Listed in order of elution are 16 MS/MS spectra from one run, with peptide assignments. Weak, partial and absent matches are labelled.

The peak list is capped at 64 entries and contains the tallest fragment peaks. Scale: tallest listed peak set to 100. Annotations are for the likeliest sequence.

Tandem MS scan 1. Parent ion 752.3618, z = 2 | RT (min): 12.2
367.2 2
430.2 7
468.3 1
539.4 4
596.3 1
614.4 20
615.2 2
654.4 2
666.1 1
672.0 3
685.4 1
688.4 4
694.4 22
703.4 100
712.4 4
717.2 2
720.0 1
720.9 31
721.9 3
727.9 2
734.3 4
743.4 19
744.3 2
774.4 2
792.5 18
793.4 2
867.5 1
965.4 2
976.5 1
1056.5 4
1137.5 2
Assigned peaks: 367.2 b1; 430.2 y4; 468.3 b2; 539.4 b3; 596.3 y6-18; 614.4 y6; 615.2 y6 13C; 703.4 parent-98^2; 743.4 parent-18^2; 792.5 b6-98; 793.4 b6-98 13C; 867.5 y9-98; 965.4 y9; 976.5 b8-98; 1056.5 b8-18
Rank 1: (tmt)-HTAPSS(ph)PSPGTR (70%); else (tmt)-HTAPSSPS(ph)PGTR (15%)
The doubt is over which residue is modified.

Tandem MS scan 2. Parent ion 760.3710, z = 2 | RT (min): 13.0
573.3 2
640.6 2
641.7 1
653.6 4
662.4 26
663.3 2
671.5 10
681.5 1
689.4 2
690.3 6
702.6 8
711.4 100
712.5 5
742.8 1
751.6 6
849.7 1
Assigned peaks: 711.4 parent-98^2; 751.6 parent-18^2
Rank 1: (tmt)-GRS(ph)RT(ph)PLTSR (35%); else (tmt)-GRSRT(ph)PLTS(ph)R (10%); else (tmt)-GRS(ph)RTPLTS(ph)R (5%); else (tmt)-GRSRT(ph)PLT(ph)SR (5%)
The doubt is over which residue is modified.

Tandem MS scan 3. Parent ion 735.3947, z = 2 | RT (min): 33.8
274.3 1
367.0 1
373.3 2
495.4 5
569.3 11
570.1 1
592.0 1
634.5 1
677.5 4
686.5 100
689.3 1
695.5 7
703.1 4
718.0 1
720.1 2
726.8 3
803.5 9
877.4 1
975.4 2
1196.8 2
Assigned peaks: 373.3 y3; 495.4 b2; 569.3 y5; 686.5 parent-98^2; 803.5 b6-98; 975.4 y9; 1196.8 b9
Rank 1: (tmt)-HQPAAS(ph)PVVVR (99%)
Calculated mass: 1468.7755 Da; Cleavages seen: 4 of 10

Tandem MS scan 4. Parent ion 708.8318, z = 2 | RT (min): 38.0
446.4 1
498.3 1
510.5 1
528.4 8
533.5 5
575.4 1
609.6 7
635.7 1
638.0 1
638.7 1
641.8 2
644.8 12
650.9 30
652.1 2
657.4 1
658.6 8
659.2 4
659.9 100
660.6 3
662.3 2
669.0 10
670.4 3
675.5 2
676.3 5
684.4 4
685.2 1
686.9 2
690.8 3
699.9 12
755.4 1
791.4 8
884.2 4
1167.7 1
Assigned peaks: 528.4 b3-98; 533.5 y5; 657.4 b4-98; 659.9 parent-98^2; 662.3 y6; 699.9 parent-18^2; 791.4 y7; 884.2 b5
Rank 1: (tmt)-QS(ph)TEESTIGR (55%); else (tmt)-QST(ph)EESTIGR (35%)
The doubt is over which residue is modified.

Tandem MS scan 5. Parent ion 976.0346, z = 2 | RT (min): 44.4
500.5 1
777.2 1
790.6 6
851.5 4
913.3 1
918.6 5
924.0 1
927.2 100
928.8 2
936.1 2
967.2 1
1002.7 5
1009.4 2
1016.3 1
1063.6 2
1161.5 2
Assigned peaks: 790.6 y3; 851.5 b8-98; 927.2 parent-98^2; 1002.7 y5; 1063.6 b10-98; 1161.5 b10
Rank 1: (tmt)-AAQGPAGS(ph)PDK(tmt)GK(tmt) (90%)
Calculated mass: 1950.0544 Da; Cleavages seen: 2 of 12

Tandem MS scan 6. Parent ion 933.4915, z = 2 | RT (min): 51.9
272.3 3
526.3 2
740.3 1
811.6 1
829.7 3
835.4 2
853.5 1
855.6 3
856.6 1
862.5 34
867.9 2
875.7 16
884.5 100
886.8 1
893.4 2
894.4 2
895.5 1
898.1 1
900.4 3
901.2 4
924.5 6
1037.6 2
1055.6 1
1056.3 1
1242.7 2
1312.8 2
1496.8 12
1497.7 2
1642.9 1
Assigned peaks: 272.3 y2; 829.7 b3; 884.5 parent-98^2; 924.5 parent-18^2; 1312.8 b7; 1496.8 b9-98; 1497.7 b9-98 13C
Rank 1: (tmt)-ELK(tmt)PEQETT(ph)PR (80%); else (tmt)-ELK(tmt)PEQET(ph)TPR (10%)
The doubt is over which residue is modified.

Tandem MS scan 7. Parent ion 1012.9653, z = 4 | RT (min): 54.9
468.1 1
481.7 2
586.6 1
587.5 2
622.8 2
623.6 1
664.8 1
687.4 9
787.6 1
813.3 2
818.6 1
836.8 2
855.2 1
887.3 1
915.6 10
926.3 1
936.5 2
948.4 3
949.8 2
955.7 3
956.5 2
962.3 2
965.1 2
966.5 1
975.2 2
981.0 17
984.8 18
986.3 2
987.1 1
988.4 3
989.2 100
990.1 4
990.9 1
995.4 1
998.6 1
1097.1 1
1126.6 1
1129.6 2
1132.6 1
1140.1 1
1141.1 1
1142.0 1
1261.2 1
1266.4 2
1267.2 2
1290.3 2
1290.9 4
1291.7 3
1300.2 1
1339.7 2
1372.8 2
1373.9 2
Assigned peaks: 587.5 b1; 965.1 y24-98^3; 1290.9 y20^2; 1339.7 b22-98^2; 1372.8 b9; 1373.9 b9 13C
Rank 1: (tmt)-K(tmt)AESSPNAEPSDEGNS(ph)REHSAGSC(cam)TNFQC(cam)K(tmt) (30%); else (tmt)-K(tmt)AESSPNAEPSDEGNSREHS(ph)AGSC(cam)TNFQC(cam)K(tmt) (15%); else (tmt)-K(tmt)AESSPNAEPS(ph)DEGNSREHSAGSC(cam)TNFQC(cam)K(tmt) (10%); else (tmt)-K(tmt)AESSPNAEPSDEGNSREHSAGSC(cam)T(ph)NFQC(cam)K(tmt) (10%)
The doubt is over which residue is modified.

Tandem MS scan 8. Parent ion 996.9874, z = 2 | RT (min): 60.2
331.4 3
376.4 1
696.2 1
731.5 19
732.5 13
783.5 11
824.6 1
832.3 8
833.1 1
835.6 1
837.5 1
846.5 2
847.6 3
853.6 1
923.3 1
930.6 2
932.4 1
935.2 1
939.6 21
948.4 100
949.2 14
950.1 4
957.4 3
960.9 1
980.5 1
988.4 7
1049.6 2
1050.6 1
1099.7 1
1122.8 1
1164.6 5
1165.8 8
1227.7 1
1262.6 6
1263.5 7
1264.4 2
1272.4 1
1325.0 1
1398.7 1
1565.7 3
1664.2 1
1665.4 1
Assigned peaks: 331.4 b1; 731.5 y4; 783.5 y12^2; 832.3 y13^2; 846.5 y5; 948.4 parent-98^2; 980.5 b8; 1049.6 b9-98; 1050.6 b9-98 13C; 1164.6 b10-98; 1262.6 b10; 1565.7 y12
Rank 1: (tmt)-TPPAANQAS(ph)DPEEK(tmt) (90%)
Calculated mass: 1991.9607 Da; Cleavages seen: 5 of 13

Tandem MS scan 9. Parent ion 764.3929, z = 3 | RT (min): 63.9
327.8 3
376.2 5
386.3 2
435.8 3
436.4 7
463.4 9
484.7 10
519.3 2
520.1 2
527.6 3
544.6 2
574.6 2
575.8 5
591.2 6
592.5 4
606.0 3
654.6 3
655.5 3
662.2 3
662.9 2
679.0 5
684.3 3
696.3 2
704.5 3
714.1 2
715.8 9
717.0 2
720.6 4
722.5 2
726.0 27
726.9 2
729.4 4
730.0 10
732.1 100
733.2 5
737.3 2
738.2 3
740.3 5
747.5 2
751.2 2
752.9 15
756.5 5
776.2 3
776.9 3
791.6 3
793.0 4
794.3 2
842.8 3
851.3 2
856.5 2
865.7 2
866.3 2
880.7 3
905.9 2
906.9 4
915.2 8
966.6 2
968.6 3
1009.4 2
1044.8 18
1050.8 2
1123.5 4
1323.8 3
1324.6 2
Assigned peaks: 327.8 b4-98^2; 376.2 y1; 386.3 b1; 435.8 b6-98^2; 463.4 y2; 484.7 b6^2; 591.2 y3; 704.5 y4; 732.1 parent-98^3; 794.3 b13^2; 915.2 b15^2; 1123.5 y9
Rank 1: (tmt)-RAQS(ph)TDSLGTSSSLQSK(tmt) (80%); else (tmt)-RAQST(ph)DSLGTSSSLQSK(tmt) (15%)
The doubt is over which residue is modified.

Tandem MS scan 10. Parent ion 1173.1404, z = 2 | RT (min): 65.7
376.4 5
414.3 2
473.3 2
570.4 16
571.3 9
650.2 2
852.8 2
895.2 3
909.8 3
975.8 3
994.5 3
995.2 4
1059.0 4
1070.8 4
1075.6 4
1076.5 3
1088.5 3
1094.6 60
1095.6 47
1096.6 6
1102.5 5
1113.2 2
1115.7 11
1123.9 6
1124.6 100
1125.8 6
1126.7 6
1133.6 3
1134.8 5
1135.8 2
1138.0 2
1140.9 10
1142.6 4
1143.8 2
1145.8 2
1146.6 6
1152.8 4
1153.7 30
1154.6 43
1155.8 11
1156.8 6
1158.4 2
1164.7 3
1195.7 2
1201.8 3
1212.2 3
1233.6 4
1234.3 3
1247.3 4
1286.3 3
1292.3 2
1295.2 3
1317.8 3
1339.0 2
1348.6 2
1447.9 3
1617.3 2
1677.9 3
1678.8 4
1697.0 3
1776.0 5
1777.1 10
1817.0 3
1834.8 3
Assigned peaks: 376.4 y1; 414.3 b2-18; 473.3 y2; 570.4 y3; 1094.6 y9; 1095.6 y9 13C; 1124.6 parent-98^2; 1133.6 b6-17; 1153.7 b7-98; 1195.7 y10; 1233.6 b7-18; 1348.6 b8; 1677.9 b13-98; 1776.0 b13; 1817.0 y13
Rank 1: (tmt)-TTPS(ph)PK(tmt)TPPGSGEPPK(tmt) (50%); else (tmt)-TTPSPK(tmt)T(ph)PPGSGEPPK(tmt) (20%); else (tmt)-TT(ph)PSPK(tmt)TPPGSGEPPK(tmt) (15%); else (tmt)-T(ph)TPSPK(tmt)TPPGSGEPPK(tmt) (5%)
The doubt is over which residue is modified.

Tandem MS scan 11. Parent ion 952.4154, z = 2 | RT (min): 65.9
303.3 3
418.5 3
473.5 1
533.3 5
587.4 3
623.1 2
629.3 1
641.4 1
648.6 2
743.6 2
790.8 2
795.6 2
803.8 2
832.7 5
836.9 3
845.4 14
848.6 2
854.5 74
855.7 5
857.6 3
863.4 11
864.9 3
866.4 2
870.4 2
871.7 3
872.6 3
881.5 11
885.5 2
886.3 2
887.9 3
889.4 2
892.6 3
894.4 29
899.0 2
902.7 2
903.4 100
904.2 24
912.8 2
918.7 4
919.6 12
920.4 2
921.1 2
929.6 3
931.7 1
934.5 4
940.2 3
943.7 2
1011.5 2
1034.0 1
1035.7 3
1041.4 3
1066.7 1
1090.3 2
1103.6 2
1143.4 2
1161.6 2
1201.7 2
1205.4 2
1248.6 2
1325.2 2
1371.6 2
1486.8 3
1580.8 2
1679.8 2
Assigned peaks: 303.3 y3; 418.5 y4; 533.3 y5; 587.4 b1; 743.6 b3-18; 836.9 b10^2; 903.4 parent-98^2; 943.7 parent-18^2; 1011.5 b5-98; 1371.6 b7; 1486.8 b8
Rank 1: (tmt)-K(tmt)SST(ph)S(ph)FDDDAGR (35%); else (tmt)-K(tmt)S(ph)STS(ph)FDDDAGR (15%); else (tmt)-K(tmt)SS(ph)TS(ph)FDDDAGR (15%); else (tmt)-K(tmt)S(ph)S(ph)TSFDDDAGR (15%)
The doubt is over which residue is modified.

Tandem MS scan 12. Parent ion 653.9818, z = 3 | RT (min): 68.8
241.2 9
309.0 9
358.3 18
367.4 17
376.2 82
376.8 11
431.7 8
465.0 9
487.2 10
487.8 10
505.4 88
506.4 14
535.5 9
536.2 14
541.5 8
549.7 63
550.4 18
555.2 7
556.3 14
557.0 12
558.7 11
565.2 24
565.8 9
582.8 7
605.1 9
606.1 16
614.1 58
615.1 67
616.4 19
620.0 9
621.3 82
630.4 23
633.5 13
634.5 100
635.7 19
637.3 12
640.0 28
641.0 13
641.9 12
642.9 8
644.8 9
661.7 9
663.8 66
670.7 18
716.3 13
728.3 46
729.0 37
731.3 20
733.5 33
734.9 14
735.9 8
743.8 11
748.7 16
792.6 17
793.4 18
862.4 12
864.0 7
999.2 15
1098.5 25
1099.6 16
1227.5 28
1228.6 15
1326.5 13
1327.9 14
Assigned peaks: 358.3 b1; 367.4 y4^2; 376.2 y1; 431.7 y5^2; 505.4 y2; 506.4 y2 13C; 549.7 b8^2; 582.8 y8^2; 614.1 b9^2; 615.1 b10-98^2; 621.3 parent-98^3; 630.4 b4; 634.5 y3; 663.8 b10^2; 728.3 b11^2; 733.5 y4; 743.8 b12-98^2; 862.4 y5; 1098.5 b8; 1099.6 b8 13C; 1227.5 b9; 1326.5 b10
Rank 1: (tmt)-QSNAS(ph)SDVEVEEK(tmt) (50%); else (tmt)-QS(ph)NASSDVEVEEK(tmt) (25%); else (tmt)-QSNASS(ph)DVEVEEK(tmt) (20%)
The doubt is over which residue is modified.

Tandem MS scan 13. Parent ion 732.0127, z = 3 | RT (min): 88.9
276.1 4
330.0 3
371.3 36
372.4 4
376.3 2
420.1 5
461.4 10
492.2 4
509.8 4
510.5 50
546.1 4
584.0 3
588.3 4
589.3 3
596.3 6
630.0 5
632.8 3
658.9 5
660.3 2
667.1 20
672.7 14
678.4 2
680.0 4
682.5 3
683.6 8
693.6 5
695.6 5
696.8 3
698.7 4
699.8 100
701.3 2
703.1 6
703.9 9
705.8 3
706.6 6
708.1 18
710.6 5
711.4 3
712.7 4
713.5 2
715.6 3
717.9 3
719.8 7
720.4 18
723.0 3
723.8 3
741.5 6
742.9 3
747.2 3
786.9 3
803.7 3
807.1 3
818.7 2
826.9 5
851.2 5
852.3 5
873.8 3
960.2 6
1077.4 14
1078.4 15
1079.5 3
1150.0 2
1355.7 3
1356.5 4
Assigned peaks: 276.1 y2; 371.3 b3-98^2; 492.2 y4; 510.5 b5-98^2; 672.7 b7^2; 678.4 y11^2; 699.8 parent-98^3; 719.8 y12-98^2; 741.5 b3-98; 851.2 y7; 1077.4 y9
Rank 1: (tmt)-AK(tmt)T(ph)PT(ph)PEPFDSETR (99%)
Calculated mass: 2193.0162 Da; Cleavages seen: 5 of 13

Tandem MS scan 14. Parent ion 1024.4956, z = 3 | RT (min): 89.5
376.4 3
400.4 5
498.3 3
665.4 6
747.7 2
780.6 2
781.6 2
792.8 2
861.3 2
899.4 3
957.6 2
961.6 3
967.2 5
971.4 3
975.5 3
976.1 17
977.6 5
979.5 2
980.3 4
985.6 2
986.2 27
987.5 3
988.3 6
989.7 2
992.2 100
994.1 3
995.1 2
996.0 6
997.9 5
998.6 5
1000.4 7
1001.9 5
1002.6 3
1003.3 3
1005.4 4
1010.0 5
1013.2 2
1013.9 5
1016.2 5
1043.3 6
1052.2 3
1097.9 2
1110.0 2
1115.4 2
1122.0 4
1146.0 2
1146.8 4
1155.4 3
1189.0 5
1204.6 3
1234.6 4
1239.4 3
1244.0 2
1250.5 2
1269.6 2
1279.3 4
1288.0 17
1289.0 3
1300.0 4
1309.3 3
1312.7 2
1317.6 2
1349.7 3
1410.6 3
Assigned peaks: 376.4 y1; 498.3 b2; 665.4 y4; 992.2 parent-98^3; 1097.9 b20-98^2; 1115.4 y8; 1146.8 b20^2; 1155.4 b21-98^2; 1288.0 y23^2
Rank 1: (tmt)-TS(ph)PTSGEGTRPGGIIHVYGDDSSDK(tmt) (75%); else (tmt)-T(ph)SPTSGEGTRPGGIIHVYGDDSSDK(tmt) (5%)
The doubt is over which residue is modified.

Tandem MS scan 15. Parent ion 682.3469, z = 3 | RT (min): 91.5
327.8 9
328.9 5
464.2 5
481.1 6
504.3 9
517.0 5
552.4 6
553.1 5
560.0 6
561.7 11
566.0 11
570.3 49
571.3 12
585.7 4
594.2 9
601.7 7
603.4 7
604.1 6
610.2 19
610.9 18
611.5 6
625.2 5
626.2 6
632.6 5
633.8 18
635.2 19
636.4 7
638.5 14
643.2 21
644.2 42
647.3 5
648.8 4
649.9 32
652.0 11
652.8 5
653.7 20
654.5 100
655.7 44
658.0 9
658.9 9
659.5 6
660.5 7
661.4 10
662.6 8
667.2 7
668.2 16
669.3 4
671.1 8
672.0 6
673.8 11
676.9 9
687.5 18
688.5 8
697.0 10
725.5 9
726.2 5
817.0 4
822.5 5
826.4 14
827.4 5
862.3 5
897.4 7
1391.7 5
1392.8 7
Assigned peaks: 327.8 y6^2; 504.3 y10-18^2; 561.7 b10-98^2; 566.0 b9-18^2; 570.3 b4-98; 571.3 b4-98 13C; 603.4 y12-18^2; 610.2 b10^2; 649.9 parent-98^3; 652.0 b11-18^2; 654.5 y6; 668.2 b4; 669.3 b4 13C; 687.5 b12-18^2; 725.5 y7; 826.4 y8; 827.4 y8 13C; 897.4 y9; 1391.7 b12
Rank 1: (tmt)-ATS(ph)VPGPTQATAPPEVGR (45%); else (tmt)-AT(ph)SVPGPTQATAPPEVGR (40%)
The doubt is over which residue is modified.

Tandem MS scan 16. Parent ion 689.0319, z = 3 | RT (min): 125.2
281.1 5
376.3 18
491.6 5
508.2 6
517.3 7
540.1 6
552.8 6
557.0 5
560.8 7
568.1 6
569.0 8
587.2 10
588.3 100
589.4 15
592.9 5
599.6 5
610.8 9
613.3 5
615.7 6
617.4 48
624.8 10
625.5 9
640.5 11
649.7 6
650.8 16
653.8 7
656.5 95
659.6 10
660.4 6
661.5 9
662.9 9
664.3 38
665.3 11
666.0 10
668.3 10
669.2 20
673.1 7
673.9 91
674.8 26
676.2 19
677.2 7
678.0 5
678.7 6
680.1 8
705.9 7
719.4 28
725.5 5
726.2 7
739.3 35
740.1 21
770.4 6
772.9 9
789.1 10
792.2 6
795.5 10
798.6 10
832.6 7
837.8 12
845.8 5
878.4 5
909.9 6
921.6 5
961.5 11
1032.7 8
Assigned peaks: 376.3 y1; 552.8 b8^2; 588.3 y3; 589.4 y3 13C; 617.4 b9^2; 624.8 b10-98^2; 656.5 parent-98^3; 673.9 b10^2; 676.2 y9^2 or y10-98^2; 719.4 y4; 725.5 y10^2; 739.3 b11^2; 772.9 y11-18^2; 798.6 b6-98; 832.6 y5; 878.4 b6-18; 961.5 y6; 1032.7 y7
Rank 1: (tmt)-SSVLVT(ph)HAELMPDK(tmt) (40%); else (tmt)-SS(ph)VLVTHAELMPDK(tmt) (35%); else (tmt)-S(ph)SVLVTHAELMPDK(tmt) (25%)
The doubt is over which residue is modified.

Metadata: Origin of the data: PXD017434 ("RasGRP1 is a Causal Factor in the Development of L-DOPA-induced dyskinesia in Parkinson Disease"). The biological material was derived from Mus musculus. Proteins were proteolysed with trypsin. The mass spectrometer used was Orbitrap Fusion, with CID as the fragmentation method. The fragment scans are low resolution (about ±0.5 m/z).